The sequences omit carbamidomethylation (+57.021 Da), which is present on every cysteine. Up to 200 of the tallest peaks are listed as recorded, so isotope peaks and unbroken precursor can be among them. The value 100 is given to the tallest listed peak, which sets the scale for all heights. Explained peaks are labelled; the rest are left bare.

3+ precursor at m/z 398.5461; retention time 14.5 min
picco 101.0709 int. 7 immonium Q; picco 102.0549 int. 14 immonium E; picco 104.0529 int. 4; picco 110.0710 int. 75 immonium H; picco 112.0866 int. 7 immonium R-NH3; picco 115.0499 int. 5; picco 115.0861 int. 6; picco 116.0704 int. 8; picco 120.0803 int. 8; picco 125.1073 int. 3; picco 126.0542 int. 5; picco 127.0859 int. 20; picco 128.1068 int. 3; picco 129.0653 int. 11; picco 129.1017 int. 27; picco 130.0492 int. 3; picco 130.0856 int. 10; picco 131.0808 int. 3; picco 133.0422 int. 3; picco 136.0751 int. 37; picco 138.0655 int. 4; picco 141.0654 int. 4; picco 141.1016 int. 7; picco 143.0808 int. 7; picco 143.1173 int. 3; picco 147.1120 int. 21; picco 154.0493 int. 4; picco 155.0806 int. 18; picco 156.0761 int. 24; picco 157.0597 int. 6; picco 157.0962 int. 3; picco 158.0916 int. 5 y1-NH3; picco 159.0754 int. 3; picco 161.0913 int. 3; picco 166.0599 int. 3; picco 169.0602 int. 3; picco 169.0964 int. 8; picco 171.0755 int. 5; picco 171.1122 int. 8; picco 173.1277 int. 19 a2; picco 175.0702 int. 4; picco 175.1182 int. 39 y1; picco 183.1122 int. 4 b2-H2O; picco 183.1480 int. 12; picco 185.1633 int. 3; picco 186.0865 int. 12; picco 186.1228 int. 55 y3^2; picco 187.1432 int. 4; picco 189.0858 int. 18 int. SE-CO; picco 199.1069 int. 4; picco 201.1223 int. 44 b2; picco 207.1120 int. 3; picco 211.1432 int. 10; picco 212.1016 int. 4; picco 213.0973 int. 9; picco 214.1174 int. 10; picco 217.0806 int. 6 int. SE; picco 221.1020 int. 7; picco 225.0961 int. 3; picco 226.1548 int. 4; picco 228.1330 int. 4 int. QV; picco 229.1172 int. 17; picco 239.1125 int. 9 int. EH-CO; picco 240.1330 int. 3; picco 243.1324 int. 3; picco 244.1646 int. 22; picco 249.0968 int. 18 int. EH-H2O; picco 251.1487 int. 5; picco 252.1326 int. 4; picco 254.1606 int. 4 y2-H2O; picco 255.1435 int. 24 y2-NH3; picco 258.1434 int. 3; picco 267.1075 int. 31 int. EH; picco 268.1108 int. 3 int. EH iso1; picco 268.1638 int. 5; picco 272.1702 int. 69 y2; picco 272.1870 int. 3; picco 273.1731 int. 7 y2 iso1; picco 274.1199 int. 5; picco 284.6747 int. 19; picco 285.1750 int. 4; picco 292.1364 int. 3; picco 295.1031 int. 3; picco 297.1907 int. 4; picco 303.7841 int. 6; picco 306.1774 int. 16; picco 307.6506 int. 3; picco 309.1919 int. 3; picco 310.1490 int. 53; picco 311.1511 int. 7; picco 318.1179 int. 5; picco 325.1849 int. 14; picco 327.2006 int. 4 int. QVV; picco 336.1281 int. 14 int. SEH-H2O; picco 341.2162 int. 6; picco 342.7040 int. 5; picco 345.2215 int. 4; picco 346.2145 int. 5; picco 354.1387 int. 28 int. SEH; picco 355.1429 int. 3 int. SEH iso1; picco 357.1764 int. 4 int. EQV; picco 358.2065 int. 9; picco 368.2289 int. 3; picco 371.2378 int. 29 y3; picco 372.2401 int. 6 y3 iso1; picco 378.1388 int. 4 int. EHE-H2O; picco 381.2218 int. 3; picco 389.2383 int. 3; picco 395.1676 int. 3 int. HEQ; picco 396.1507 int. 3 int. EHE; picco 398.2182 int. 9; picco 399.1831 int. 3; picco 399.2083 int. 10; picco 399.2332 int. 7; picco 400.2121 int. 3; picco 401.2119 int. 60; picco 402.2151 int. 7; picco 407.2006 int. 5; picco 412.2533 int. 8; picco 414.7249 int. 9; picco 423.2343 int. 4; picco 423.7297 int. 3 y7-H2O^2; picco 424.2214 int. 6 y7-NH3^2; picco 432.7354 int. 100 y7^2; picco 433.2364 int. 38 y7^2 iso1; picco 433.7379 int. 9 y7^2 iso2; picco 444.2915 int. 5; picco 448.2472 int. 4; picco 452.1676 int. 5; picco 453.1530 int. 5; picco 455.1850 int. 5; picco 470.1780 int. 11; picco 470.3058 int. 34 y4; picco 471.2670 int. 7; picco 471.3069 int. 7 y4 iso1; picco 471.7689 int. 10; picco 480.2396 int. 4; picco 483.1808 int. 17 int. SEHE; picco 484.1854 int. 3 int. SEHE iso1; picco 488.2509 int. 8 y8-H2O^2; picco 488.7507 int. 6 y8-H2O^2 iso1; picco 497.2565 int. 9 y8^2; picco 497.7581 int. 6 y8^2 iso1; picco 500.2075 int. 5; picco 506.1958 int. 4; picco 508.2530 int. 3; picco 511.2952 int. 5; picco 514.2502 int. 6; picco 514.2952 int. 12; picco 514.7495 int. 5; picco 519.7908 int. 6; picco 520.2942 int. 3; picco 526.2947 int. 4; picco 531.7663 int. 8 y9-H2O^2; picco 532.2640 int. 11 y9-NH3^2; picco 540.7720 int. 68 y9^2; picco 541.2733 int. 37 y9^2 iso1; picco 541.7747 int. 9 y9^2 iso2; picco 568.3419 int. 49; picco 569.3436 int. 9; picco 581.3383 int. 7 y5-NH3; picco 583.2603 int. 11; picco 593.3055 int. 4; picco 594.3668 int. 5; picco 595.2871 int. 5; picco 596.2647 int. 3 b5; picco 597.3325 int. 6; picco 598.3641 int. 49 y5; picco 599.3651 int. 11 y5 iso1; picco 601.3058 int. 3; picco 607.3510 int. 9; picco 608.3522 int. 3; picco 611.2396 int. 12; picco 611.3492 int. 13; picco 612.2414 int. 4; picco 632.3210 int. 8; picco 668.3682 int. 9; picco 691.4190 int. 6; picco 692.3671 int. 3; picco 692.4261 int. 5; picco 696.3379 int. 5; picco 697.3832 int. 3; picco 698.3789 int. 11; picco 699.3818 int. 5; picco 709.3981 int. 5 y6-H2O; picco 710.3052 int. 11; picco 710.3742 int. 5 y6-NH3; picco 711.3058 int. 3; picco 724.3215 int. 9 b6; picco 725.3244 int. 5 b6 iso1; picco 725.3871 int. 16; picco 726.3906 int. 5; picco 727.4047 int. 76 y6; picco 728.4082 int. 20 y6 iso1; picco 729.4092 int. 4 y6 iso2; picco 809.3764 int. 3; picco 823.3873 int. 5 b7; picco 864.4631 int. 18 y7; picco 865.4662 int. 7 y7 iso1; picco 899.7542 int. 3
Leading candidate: LSEHEQVVPR
ID confidence: firm
PTMs: none
Elemental formula: C51H84N16O17
Matched intensity: 52%
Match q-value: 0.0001
Peptide ends: one end was not made by the enzyme
Order not shown by the fragments: none

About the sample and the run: The sample analysed here came from Actinia fragacea. The sample: extract: SDT buffer protein extract, trypsin digest. Proteolysis: trypsin. MS instrument: Q Exactive HF | fragmentation: HCD.